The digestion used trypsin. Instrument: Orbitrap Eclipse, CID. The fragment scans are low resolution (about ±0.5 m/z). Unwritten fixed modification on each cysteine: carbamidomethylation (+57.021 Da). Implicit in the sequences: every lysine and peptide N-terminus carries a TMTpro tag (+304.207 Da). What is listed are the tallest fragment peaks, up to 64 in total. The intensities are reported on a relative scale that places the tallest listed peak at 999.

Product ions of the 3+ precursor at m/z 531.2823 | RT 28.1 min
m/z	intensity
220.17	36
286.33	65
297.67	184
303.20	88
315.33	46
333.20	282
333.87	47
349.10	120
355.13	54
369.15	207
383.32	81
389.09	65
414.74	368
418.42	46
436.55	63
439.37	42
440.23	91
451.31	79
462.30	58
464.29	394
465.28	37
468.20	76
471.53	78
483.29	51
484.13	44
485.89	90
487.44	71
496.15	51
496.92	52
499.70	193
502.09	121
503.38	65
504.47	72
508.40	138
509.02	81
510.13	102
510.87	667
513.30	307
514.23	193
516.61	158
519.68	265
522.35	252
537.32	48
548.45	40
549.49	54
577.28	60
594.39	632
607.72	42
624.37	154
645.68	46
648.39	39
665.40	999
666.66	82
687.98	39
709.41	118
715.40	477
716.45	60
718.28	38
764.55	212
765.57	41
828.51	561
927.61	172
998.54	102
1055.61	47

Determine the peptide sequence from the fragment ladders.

Charge 3+ and m/z 531.2823 put the neutral mass of the precursor at 1590.825 Da.

y series from the C-terminal end, starting value H2O + H+ (19.018):
y2 303.20: +284.18 = possibly F + H, or H + M(+15.99), or Q + R (order not shown)
y3 440.23: +137.03 = H
y5 594.39: +154.16 = possibly G + P (order not shown)
y6 665.40: +71.01 = A
y7 764.55: +99.15 = V
The whole peptide (MH+) lies 827.28 above the last y ion, matching an unassigned stretch

The b ladder begins at 1.007 (a proton) and is read from the N-terminus:
b1 468.20: +467.19 = Y with the terminal +304.21
b3 715.40: +247.20 = possibly C(+57.02) + S (order not shown)
b4 828.51: +113.11 = L/I
b5 927.61: +99.10 = V
b6 998.54: +70.93 = A
b7 1055.61: +57.07 = G

b 1055.61 plus y 440.23 differs from the neutral mass plus two protons by 97.00 = P

Together the steps give Y[247.20]LVAGPH[284.18], with each open stretch written as its mass. Any L could be I.

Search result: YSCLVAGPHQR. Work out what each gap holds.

Gap 247.20 -> SC[+57.0215] (247.063)
Gap 284.18 -> QR (284.160)
The whole peptide comes to 1590.826 Da, against 1590.825 measured.

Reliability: firm, 99%
Peak assignments: 297.67: y(5)²⁺, 303.20: y(2), 333.20: y(6)²⁺, 414.74: b(4)²⁺, 439.37: y(8)²⁺, 440.23: y(3), 464.29: b(5)²⁺, 468.20: b(1), 499.70: b(6)²⁺, 519.68: y(9)²⁺ or b(7)-H2O²⁺, 594.39: y(5), 648.39: y(6)-NH3, 665.40: y(6), 709.41: b(10)²⁺, 715.40: b(3), 716.45: b(3)+i, 764.55: y(7), 765.57: y(7)+i, 828.51: b(4), 927.61: b(5), 998.54: b(6), 1055.61: b(7)